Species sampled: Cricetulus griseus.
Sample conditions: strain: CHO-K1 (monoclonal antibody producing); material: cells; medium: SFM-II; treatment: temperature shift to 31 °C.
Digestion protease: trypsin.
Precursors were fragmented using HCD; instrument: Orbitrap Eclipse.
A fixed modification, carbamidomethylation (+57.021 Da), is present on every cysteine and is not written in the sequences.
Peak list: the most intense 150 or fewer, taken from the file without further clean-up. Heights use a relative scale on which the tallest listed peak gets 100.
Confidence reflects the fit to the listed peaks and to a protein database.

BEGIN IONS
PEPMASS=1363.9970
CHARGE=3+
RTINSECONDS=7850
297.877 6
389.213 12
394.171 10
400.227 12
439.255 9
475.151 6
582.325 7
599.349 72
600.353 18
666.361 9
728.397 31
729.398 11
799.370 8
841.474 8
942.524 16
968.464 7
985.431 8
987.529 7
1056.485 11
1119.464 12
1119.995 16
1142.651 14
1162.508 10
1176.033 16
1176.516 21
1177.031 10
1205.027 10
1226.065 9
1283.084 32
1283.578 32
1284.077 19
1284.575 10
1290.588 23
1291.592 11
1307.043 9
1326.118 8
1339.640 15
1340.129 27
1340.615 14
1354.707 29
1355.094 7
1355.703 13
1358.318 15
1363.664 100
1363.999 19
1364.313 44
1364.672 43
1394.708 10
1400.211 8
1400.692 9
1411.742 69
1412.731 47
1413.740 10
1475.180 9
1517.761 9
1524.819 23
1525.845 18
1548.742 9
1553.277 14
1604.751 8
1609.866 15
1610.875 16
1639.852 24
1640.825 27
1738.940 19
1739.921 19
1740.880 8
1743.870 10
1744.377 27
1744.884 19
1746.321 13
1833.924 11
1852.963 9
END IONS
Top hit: unidentified